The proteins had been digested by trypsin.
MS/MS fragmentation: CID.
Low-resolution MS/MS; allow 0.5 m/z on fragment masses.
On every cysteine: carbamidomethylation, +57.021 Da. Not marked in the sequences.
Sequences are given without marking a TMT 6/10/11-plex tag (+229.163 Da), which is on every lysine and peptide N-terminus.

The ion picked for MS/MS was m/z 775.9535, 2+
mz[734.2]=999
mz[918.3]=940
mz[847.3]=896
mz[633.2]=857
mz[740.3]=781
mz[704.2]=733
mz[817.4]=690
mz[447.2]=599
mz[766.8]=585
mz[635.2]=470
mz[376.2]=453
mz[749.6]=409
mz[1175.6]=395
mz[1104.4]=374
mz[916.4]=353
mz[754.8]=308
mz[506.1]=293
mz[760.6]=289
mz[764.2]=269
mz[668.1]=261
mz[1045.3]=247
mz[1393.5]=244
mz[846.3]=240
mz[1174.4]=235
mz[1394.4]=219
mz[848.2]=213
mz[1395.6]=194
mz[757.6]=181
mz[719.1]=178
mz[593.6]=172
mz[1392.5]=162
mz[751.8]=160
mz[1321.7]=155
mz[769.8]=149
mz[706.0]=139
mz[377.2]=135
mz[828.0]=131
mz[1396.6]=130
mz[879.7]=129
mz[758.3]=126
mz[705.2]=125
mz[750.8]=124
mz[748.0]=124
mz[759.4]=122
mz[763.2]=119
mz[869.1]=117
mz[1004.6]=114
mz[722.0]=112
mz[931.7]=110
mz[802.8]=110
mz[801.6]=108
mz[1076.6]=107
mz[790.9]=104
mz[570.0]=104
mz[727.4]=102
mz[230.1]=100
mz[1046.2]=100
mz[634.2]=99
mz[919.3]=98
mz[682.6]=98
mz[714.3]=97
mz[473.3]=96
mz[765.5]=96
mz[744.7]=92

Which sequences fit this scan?
FEEVLAWAK
Chance of being right: 99%
Competing matches: -

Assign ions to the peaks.
y1 at 376.2, y2 at 447.2, b2 at 506.1, y3 at 633.2, y3 13C at 634.2, b3 at 635.2, y4 at 704.2, y4 13C at 705.2, b4 at 734.2, precursor-H2O^2 at 766.8, y5 at 817.4, b5 at 847.3, b5 13C at 848.2, y6 at 916.4, b6 at 918.3, b6 13C at 919.3, y7 at 1045.3, y7 13C at 1046.2, b7 at 1104.4, y8 at 1174.4

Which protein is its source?
Dystonin (Dst, Q91ZU6), residues 6834 to 6842.

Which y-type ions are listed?
y1, y2, y3, y4, y5, y6, y7 and y8.

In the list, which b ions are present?
b2, b3, b4, b5, b6 and b7.

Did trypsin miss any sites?
The peptide contains none.